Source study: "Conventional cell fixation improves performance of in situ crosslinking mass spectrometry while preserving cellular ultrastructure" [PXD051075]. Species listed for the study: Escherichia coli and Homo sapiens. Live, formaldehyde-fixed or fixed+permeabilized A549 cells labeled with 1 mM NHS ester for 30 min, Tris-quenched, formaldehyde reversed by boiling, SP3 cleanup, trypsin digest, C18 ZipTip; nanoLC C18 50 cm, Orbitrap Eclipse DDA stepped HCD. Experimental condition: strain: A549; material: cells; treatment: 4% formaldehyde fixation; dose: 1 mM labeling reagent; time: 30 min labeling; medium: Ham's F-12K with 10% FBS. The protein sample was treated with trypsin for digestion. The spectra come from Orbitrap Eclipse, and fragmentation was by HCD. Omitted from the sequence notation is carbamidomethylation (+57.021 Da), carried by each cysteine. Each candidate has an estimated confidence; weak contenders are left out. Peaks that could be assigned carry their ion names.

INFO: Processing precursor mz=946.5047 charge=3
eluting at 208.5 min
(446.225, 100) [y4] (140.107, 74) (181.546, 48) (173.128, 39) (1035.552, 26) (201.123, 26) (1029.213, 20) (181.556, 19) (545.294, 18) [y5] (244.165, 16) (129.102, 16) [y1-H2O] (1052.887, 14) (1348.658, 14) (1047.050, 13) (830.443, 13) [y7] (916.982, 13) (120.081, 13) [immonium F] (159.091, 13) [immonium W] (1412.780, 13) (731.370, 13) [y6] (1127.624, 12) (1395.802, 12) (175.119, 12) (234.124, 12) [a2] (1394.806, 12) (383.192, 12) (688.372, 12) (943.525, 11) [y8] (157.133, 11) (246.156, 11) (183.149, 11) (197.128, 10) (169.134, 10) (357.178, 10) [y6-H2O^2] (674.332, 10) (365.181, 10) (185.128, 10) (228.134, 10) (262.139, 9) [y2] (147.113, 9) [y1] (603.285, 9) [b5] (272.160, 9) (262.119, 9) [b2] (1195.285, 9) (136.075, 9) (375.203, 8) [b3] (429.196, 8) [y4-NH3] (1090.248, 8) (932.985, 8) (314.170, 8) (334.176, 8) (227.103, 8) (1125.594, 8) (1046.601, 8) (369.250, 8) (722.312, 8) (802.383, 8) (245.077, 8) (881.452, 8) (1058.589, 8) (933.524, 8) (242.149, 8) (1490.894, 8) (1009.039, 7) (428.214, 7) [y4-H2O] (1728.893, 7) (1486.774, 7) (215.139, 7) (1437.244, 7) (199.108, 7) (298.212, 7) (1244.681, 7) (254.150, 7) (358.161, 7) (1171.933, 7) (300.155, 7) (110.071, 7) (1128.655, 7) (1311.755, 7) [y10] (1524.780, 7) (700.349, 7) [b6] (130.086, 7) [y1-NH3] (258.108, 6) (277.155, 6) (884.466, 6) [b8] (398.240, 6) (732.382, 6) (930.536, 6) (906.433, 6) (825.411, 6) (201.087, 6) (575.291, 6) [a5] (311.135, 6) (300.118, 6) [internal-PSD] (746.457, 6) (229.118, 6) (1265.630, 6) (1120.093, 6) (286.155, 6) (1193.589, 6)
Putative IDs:
1. NFINNPLAQADWAAK[Propionyl]K[Propionyl]LVWVPSDK, 90%
Formula: C133H201N33O36
Explained intensity: 27%
Bonds covered: 13 of 23
Residues whose order the peaks leave open: N1-F2, L7-A8, Q9-A14, P21-S22